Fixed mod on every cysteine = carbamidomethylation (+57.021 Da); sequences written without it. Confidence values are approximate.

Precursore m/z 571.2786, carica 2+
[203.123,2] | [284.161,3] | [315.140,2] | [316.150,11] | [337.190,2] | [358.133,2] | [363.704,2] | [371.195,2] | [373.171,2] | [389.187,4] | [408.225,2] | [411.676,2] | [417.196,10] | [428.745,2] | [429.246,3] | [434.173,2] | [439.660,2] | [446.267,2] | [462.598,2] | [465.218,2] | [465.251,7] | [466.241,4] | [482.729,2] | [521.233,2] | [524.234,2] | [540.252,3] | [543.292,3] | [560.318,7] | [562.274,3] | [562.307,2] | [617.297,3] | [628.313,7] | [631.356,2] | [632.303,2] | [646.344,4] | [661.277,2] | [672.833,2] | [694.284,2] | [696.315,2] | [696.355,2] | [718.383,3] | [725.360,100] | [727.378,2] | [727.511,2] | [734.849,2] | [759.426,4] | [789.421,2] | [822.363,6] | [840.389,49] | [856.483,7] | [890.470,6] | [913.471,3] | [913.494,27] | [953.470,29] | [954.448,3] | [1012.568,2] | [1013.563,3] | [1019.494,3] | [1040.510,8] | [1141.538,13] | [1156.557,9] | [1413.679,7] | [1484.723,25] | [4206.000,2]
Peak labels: 337.190 is y(2)+ +W(kyn)K, 408.225 is y(3)+ +A, 465.251 is y(4)+ +G, 628.313 is y(5)+ +Y, 725.360 is y(6)+ +P, 840.389 is y(7)+ +D, 953.470 is y(8)+ +I, 1040.510 is y(9)+ +S, 417.196 is b(4)+, 822.363 is y(7)-H2O+, 284.161 is b(3)-H2O+, 562.274 is prec-H2O++, 316.150 is int. SID
Sequence: TSIDPYGAW(kyn)K, probability 0.90
Mods: oxidation to kynurenine on W9
Molecular formula: C52H76N12O17
Monoisotopic mass: 1140.5451 Da
Error: -2.2 ppm
Backbone bonds with an ion: 8 of 9
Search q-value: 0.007
Species: Caulobacter vibrioides
Observed mass: 1140.543 Da

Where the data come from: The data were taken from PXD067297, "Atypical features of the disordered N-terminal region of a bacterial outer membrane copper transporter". Source species: Caulobacter vibrioides NA1000. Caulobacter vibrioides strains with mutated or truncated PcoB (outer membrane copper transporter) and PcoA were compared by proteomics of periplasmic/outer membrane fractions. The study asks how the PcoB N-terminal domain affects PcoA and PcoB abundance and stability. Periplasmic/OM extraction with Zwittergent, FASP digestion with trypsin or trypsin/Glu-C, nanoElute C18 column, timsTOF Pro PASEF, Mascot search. Sample conditions: strain: NA1000; medium: PYE. The proteins had been digested by trypsin. Measured on timsTOF Pro.